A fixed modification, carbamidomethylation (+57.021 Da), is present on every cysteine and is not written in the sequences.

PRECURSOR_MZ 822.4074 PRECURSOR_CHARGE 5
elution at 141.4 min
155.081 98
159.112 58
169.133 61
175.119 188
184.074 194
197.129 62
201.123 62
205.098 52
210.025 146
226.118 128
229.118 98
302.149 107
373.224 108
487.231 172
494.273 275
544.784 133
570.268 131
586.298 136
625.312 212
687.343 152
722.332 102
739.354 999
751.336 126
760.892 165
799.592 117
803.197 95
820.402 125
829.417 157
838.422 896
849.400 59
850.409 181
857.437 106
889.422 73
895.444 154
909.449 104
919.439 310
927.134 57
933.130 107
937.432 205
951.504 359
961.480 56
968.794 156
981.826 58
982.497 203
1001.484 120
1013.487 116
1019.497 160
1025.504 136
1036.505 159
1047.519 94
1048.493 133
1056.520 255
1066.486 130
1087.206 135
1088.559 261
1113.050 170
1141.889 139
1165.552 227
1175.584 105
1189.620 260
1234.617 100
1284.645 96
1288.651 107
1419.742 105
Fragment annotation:
175.119	y1
494.273	y4
625.312	y5
739.354	y6
838.422	y7
951.504	y8
1088.559	y9
544.784	y9++
1189.620	y10
1419.742	y12
760.892	y13++
829.417	y14++
1056.520	y18++
1113.050	y19++
1284.645	y22++
981.826	y25+++
197.129	b2
586.298	b6
687.343	b7
850.409	b8
937.432	b9
1036.505	b10
1165.552	b11
722.332	y6-NH3
820.402	y14-H2O++
1047.519	y18-H2O++
919.439	b9-H2O
1019.497	b10-NH3
169.133	a2
909.449	a9
155.081	internal-PG
201.123	internal-LS
205.098	internal-GF
229.118	internal-VE
302.149	internal-PGF
487.231	internal-PGFGQ
Call: VPGFGQTYSVEFLDTNKLSGYFHTMVTHLVNMGYVR
P(correct): 98%
Elemental formula: C188H279N47O53S2
Monoisotopic mass: 4107.0023 Da
Bond coverage: 21 of 35
From protein: Phosphatidylcholine-sterol acyltransferase (lcat, A0A1S3KMB6)
Location: 123-158
Protein's organism: Salmo salar
Measured neutral mass: 4107.001 Da

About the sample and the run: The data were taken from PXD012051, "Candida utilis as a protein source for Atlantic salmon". Sample source (organism): Salmo salar. The sample: material: blood plasma. The peptides result from digestion with trypsin. Note that the instrument was Q Exactive.